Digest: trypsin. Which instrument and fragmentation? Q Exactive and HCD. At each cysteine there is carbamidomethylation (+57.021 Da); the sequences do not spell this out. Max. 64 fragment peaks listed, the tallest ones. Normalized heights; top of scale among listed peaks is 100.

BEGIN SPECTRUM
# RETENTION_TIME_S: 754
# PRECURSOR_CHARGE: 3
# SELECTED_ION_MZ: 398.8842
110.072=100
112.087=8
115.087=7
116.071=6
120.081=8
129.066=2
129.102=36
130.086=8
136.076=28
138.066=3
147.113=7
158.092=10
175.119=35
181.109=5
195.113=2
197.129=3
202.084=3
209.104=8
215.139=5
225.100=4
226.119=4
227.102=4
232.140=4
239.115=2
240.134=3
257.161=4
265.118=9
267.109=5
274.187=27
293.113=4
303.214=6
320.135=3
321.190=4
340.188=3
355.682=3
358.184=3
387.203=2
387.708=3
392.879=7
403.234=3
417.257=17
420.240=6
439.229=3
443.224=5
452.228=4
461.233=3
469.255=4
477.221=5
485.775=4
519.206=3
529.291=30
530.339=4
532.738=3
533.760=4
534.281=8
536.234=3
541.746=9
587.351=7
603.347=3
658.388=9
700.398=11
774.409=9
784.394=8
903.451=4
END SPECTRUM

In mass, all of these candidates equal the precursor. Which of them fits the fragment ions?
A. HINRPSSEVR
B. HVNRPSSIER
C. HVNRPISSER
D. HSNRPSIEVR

(D)
Matched b and y ions per candidate: 5 for A, 2 for B, 2 for C and 9 for D.

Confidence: almost certain
Assigned peaks: 175.119 y1; 274.187 y2; 403.234 y3; 603.347 y5; 700.398 y6; 485.775 y8^2; 529.291 y9^2; 225.100 b2; 461.233 b8^2; 158.092 y1-NH3; 257.161 y2-NH3; 420.240 y7-NH3^2; 387.708 b7-H2O^2; 903.451 b8-H2O; 452.228 b8-H2O^2; 392.879 parent-H2O^3; 202.084 int. SN; 358.184 int. SNR; 110.072 immonium H; 112.087 immonium R-NH3